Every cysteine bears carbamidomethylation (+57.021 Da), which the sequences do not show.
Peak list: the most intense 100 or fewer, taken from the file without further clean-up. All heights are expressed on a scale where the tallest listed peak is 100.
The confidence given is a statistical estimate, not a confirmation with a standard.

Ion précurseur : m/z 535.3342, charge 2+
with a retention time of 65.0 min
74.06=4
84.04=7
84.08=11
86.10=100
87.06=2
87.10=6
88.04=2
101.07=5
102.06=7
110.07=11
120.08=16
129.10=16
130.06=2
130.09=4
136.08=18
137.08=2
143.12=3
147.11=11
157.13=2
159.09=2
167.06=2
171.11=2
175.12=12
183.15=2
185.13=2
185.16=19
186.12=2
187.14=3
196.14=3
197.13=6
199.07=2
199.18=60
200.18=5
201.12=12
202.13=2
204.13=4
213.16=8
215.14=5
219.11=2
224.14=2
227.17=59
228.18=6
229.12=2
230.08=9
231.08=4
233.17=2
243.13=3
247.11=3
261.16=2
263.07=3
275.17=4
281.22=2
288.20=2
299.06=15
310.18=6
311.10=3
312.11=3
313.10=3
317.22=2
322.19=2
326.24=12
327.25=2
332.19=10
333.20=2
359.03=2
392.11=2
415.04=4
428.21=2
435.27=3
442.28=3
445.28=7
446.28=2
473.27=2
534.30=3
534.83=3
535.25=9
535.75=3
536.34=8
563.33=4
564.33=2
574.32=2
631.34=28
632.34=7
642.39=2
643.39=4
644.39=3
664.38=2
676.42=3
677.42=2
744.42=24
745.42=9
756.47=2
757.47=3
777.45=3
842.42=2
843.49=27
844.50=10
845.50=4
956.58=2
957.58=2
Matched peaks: 84.04 (imm E-H2O); 84.08 (imm K-NH3); 86.10 (imm L/I); 87.10 (imm L/I 13C); 102.06 (imm E); 129.10 (y1-H2O+); 130.09 (y1-NH3+); 143.12 (internal IG-CO); 147.11 (y1+); 171.11 (internal IG); 185.16 (internal LV-CO); 186.12 (y2-H2O+); 199.18 (a2+); 200.18 (a2+ 13C); 204.13 (y2+); 213.16 (internal LV); 215.14 (internal EL-CO); 227.17 (b2+); 228.18 (b2+ 13C); 243.13 (internal EL); 275.17 (y3+); 326.24 (b3+); 327.25 (b3+ 13C); 332.19 (y4+); 333.20 (y4+ 13C); 445.28 (y5+); 446.28 (y5+ 13C); 574.32 (y6+); 631.34 (y7+); 632.34 (y7+ 13C); 744.42 (y8+); 745.42 (y8+ 13C); 843.49 (y9+); 844.50 (y9+ 13C); 845.50 (y9+ 13C2); 956.58 (y10+); 957.58 (y10+ 13C)
Assignment: ILVIGELGAGK - near certain
PTMs: none; Calculated monoisotopic mass: 1068.6543 Da; Precursor mass error: -0.4 ppm; Cleavages seen: 10 of 10; Observed mass: 1068.654 Da; Order not fixed by the main ion series: none

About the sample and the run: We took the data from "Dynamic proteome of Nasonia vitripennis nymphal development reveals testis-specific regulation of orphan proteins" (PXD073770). Source species: Nasonia vitripennis. Enzyme: trypsin. For these measurements the instrument was Q Exactive HF.